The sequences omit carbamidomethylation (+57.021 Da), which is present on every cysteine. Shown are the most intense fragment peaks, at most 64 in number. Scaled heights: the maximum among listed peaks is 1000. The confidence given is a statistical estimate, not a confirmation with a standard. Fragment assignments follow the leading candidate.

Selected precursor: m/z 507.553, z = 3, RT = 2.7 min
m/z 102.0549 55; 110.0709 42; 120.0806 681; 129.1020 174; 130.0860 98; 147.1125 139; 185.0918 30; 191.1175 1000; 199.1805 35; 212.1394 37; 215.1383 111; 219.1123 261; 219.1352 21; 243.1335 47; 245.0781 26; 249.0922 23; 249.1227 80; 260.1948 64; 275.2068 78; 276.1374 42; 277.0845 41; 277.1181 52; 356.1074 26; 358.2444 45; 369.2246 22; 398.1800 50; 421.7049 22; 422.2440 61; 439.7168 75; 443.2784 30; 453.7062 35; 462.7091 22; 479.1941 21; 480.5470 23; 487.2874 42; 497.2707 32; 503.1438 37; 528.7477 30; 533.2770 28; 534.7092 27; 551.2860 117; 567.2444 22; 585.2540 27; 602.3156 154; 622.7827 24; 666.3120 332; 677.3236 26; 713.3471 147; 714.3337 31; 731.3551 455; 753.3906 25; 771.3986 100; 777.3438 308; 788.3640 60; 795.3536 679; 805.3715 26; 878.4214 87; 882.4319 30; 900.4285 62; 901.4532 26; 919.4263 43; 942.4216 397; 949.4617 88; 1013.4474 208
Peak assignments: immonium E 102.0549 | immonium H 110.0709 | y1-H2O 129.1020 | y1-NH3 130.0860 | y1 147.1125 | a2 249.0922 | y2 260.1948 | b2 277.0845 | y8++ 528.7477 | y10++ 622.7827 | y5 677.3236 | y6-NH3 788.3640 | y6 805.3715 | y7 919.4263
First choice: M[Oxidation]ETSHNQCQELK, probability 0.90
PTMs: oxidation on M1; Molecular formula: C59H97N19O24S2; Monoisotopic mass: 1519.6395 Da; Matched intensity: 12%; Backbone bonds with an ion: 7 of 11; Neutral mass: 1519.637 Da; Residues whose order the peaks leave open: M1-E2, T3-S4, C8-E10

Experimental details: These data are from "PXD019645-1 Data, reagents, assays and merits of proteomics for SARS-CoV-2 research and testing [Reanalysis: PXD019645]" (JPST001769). Protease used: trypsin. The data come from Orbitrap Fusion Lumos.